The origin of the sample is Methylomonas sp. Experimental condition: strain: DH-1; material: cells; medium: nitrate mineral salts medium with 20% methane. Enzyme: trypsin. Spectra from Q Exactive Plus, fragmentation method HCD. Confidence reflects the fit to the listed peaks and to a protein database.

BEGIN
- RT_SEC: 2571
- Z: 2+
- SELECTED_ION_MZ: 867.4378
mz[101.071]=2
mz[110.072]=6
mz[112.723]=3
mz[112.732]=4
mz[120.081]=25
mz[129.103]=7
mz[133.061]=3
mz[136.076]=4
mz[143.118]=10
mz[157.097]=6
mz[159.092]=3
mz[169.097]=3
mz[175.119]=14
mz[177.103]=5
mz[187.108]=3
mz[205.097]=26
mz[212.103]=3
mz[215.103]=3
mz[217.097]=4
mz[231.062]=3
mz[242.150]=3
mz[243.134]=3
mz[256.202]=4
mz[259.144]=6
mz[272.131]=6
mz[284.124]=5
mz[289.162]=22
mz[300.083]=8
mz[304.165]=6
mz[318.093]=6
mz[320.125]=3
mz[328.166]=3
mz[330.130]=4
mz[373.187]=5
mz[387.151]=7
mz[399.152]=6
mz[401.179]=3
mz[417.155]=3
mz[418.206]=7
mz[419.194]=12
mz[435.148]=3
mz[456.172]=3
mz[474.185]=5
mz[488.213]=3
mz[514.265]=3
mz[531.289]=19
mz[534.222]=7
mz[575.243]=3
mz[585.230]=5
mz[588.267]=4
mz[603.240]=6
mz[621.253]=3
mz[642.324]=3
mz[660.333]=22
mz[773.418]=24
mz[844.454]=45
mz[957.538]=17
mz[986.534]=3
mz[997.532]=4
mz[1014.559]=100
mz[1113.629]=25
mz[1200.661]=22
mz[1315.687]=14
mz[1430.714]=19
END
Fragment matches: 120.081 -> immonium F | 129.103 -> int. GV-28 | 157.097 -> int. GV | 169.097 -> int. SV-18 | 175.119 -> y1 | 177.103 -> a2 | 187.108 -> int. SV | 205.097 -> b2 | 215.103 -> int. VD | 231.062 -> int. DD | 242.150 -> int. GLA | 243.134 -> int. IE | 289.162 -> y2 | 300.083 -> int. DDS-18 | 304.165 -> b3 | 318.093 -> int. DDS | 330.130 -> int. VDD | 387.151 -> int. GVDD | 401.179 -> b4-18 | 418.206 -> y3 | 419.194 -> b4 | 514.265 -> y4-17 | 531.289 -> y4 | 534.222 -> b5 | 603.240 -> b6-18 | 621.253 -> b6 | 642.324 -> y5-18 | 660.333 -> y5 | 773.418 -> y6 | 844.454 -> y7 | 957.538 -> y8 | 997.532 -> y9-17 | 1014.559 -> y9 | 1113.629 -> y10 | 1200.661 -> y11 | 1315.687 -> y12 | 1430.714 -> y13
What it could be:
* FGVDDSVGLAIELENR | firm
Monoisotopic mass: 1732.8632 Da; Precursor mass error: -1.2 ppm; Explained intensity: 82%; Cleavages seen: 14 of 15; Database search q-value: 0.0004; Observed mass: 1732.861 Da